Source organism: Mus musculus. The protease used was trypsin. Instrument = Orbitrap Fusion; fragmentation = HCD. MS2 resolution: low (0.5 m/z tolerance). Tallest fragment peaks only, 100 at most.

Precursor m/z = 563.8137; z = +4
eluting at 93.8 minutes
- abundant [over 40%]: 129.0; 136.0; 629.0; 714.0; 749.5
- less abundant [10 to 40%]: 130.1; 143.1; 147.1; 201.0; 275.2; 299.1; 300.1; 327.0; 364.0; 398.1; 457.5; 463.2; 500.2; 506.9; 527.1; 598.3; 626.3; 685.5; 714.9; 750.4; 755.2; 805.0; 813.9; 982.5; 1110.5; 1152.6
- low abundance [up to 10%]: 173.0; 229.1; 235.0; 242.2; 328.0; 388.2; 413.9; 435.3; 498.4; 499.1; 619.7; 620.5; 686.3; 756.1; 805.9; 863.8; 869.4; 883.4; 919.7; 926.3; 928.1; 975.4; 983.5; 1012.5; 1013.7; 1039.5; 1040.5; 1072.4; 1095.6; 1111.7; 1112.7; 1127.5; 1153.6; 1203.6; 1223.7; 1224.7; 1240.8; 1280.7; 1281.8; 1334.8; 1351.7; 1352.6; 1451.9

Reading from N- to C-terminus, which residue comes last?
Lysine, written K.

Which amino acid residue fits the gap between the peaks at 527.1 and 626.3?
Gap 99.2: valine (V), residue mass 99.1.

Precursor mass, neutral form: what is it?
M = (m/z − 1.00728) × 4 = 2251.226 Da.

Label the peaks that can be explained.
y1: 147.1
y2: 275.2
y3: 388.2
y8: 1012.5
y8++: 506.9
y10++: 629.0
y11++: 685.5
y11+++: 457.5
y12++: 714.0
y13++: 749.5
y13+++: 500.2
y14++: 813.9
y15++: 863.8
y16++: 928.1
b2: 327.0
b3: 398.1
b4: 527.1
b5: 626.3
b8: 883.4
y1-H2O: 129.0
y14-H2O++: 805.0
a2: 299.1
a5: 598.3
b11++ or y10-NH3++: 620.5
b6 or b13++: 755.2
Y immonium: 136.0

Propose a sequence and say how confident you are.
YYAEVEAGIEDLRELLLKK
Estimated probability: 90%